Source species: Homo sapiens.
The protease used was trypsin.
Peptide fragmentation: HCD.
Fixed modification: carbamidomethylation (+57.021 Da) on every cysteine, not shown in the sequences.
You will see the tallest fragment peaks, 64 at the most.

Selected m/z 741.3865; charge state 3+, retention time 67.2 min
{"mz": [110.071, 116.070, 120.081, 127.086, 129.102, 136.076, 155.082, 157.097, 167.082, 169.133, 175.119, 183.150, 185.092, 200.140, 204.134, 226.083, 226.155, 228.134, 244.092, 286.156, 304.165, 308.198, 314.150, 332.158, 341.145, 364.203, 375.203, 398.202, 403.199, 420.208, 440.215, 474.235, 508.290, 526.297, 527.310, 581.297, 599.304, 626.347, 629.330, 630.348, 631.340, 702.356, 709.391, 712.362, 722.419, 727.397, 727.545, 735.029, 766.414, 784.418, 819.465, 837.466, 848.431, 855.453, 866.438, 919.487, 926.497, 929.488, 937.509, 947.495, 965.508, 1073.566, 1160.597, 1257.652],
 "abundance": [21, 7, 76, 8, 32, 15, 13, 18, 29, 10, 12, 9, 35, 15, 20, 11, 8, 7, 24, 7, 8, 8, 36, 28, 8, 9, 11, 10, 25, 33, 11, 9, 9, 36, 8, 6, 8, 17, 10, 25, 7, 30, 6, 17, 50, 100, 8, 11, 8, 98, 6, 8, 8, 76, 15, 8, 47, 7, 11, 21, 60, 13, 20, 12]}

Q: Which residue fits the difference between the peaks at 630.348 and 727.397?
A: Observed difference: 97.049. Matching residue: proline (P). Residue mass: 97.053.

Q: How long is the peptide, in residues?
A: It contains 23 residues.

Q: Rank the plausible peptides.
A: ENPVKGSPGVPSFAAGPPISEGK (very high, 99%)

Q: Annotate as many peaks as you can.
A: immonium F at 120.08; internal PG-CO at 127.09; y1-H2O at 129.10; internal PG at 155.08; internal GV at 157.10; internal SP-H2O at 167.08; internal SP at 185.09; y2 at 204.13; b2-H2O at 226.08; b2 at 244.09; b6-H2O++ at 304.17; internal PPI at 308.20; internal PSF-H2O at 314.15; internal PSF at 332.16; b3 at 341.15; y7++ at 364.20; internal PSFA at 403.20; y4 at 420.21; b4 at 440.22; internal PSFAA at 474.24; internal PPISEG at 581.30; y13++ at 629.33; y6 at 630.35; y7-H2O at 709.39; b7 at 712.36; y7 at 727.40; y8-H2O at 766.41; y8 at 784.42; b9-H2O at 848.43; y9 at 855.45; b9 at 866.44; y10 at 926.50; a10 at 937.51; b10-H2O at 947.50; b10 at 965.51; y11 at 1073.57; y12 at 1160.60; y13 at 1257.65